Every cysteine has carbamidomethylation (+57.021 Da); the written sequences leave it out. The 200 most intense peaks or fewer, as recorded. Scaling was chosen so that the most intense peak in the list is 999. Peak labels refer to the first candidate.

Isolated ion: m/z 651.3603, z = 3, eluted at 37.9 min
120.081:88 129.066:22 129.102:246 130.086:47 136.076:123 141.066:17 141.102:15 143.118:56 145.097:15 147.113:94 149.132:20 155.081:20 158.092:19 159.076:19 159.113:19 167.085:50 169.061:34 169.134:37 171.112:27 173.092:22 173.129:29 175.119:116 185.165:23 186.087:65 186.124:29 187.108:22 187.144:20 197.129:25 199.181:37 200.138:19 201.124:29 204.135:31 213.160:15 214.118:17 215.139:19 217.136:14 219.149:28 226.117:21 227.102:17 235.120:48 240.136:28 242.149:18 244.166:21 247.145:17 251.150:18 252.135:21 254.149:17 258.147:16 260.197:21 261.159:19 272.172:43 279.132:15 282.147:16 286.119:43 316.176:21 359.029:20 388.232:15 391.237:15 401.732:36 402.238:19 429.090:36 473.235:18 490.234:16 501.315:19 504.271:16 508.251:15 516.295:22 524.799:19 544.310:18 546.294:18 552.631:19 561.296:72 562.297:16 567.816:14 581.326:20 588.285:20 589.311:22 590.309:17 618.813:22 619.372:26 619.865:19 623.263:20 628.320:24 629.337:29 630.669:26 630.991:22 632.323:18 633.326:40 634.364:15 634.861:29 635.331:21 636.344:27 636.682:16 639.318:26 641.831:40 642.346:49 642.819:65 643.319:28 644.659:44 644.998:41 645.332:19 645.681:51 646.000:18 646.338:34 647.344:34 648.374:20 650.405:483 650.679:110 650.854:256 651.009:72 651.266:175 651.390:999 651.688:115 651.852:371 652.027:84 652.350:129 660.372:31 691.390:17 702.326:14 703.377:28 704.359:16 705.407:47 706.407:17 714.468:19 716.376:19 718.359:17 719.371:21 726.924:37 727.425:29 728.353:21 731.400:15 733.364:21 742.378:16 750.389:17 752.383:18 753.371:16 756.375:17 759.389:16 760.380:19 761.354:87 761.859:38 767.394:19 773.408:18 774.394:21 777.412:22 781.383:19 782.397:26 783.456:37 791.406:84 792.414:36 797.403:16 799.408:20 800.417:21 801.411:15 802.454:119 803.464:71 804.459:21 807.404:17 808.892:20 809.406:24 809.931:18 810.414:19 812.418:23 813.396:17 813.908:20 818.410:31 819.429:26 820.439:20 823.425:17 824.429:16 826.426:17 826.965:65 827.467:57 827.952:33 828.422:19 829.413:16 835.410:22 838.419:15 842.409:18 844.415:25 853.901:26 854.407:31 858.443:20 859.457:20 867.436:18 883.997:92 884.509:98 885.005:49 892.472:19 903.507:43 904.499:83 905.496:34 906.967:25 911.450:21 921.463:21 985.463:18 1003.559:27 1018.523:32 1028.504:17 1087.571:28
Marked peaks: y1-H2O (129.102); y1 (147.113); y18++ (883.997); y9 (791.406); y10 (904.499); y7 (561.296); b2 (186.087); y17++ (826.965); y17++ M+1 (827.467); p-NH3+++ (645.681); y8-H2O (642.346); y1-NH3 (130.086); y15++ (726.924); y16++ (783.456); y9 M+1 (792.414); b2-NH3 (169.061); y10 M+1 (905.496); y2 (204.135); y8 (660.372); y15++ M+1 (727.425); y13++ (634.861); y2-H2O (186.124); y11 (1003.559); b10-NH3++ (516.295); y2-NH3 (187.108); y9-NH3 (774.394); b10++ (524.799); a2 (158.092); y9-H2O (773.408); int GGV (214.118); y14++ (691.390); y6 (504.271); y7 M+1 (562.297)
Leading candidate: GQNSLALHKVIMVGSGGVGK - 0.99
PTMs: none | Elemental formula: C84H146N26O25S | Calculated monoisotopic mass: 1951.0673 Da | Matched intensity: 18% | Backbone bonds with an ion: 14 of 19 | Organism: Homo sapiens | Precursor neutral mass: 1951.059 Da | Order not shown by the fragments: G1-Q2, H8-K9, S15-V18

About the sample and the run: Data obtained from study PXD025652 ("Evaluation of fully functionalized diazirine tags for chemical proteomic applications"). Source organism: Homo sapiens. For digestion, trypsin was used. Fragmentation by HCD; spectra measured on Orbitrap Fusion Lumos.